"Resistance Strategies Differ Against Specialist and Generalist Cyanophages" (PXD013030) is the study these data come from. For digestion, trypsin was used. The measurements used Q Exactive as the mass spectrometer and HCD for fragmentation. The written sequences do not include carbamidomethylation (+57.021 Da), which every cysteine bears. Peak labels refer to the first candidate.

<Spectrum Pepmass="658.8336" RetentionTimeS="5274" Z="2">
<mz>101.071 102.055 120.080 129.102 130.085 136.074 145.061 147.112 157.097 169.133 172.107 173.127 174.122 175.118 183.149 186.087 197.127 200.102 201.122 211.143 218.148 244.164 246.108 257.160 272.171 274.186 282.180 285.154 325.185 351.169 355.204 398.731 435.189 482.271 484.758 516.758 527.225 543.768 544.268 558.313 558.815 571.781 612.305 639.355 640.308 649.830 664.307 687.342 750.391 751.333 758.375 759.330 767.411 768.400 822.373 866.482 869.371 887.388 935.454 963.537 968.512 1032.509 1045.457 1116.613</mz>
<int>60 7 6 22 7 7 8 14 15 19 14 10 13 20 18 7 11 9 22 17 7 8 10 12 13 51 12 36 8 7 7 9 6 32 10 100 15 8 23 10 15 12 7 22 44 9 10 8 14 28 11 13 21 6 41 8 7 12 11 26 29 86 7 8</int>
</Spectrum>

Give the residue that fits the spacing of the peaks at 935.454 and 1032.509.
With a residue mass of 97.053, proline (P) matches the gap of 97.055.

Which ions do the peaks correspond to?
175.12 y1 +R; 274.19 y2 +V; 664.31 y6; 751.33 y7 +S; 822.37 y8 +A; 935.45 y9 +L; 1032.51 y10 +P; 516.76 y10^2+; 157.10 b2 +VG; 285.15 b3 +Q; 687.34 y7-64; 758.38 y8-64; 968.51 y10-64; 484.76 y10-64^2+; 571.78 y11-18^2+; 129.10 a2; 257.16 a3; 649.83 precursor-18^2+; 282.18 int(PLA); 101.07 imm(Q)

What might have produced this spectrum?
VGQPLASM[Oxidation]GADVR, 99%